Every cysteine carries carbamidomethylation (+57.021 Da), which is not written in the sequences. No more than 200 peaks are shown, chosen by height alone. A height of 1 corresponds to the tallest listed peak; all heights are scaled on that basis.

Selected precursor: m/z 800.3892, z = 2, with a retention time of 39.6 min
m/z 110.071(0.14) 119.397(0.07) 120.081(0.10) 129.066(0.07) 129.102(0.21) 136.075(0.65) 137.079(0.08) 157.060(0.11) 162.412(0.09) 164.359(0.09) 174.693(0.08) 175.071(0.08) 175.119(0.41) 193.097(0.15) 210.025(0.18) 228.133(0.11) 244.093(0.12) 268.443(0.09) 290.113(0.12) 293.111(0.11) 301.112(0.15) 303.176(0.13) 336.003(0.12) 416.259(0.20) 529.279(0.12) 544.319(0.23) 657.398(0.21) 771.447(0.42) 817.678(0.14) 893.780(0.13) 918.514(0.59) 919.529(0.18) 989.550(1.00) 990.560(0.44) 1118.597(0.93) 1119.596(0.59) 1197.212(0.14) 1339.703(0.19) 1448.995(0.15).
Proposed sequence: SSSGYEAFNIQLQR [almost certain]
Formula: C69H106N20O24
Monoisotopic mass: 1598.7689 Da
Error: -3.1 ppm
Intensity explained: 73%
Bond coverage: 10 of 13
Observed mass: 1598.764 Da
Order not shown by the fragments: S3-Y5
Fragment annotation: 175.119 y1; 303.176 y2; 416.259 y3; 544.319 y4; 657.398 y5; 771.447 y6; 918.514 y7; 989.550 y8; 1118.597 y9; 175.071 b2; 157.060 b2-18; 244.093 b3-18; 301.112 b4-18; 228.133 int(NI); 293.111 int(YE); 120.081 immonium F; 136.075 immonium Y; 137.079 immonium Y+i; 990.560 y8+i; 1119.596 y9+i

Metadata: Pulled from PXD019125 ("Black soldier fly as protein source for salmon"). The biological material was derived from Salmo salar. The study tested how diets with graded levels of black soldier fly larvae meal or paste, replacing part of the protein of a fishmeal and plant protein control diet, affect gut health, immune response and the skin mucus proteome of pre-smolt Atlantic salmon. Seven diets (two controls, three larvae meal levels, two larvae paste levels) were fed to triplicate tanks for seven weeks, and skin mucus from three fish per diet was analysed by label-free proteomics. The sample: material: skin mucus; time: 7 weeks of feeding. For digestion, trypsin was used. Setup: Q Exactive, HCD.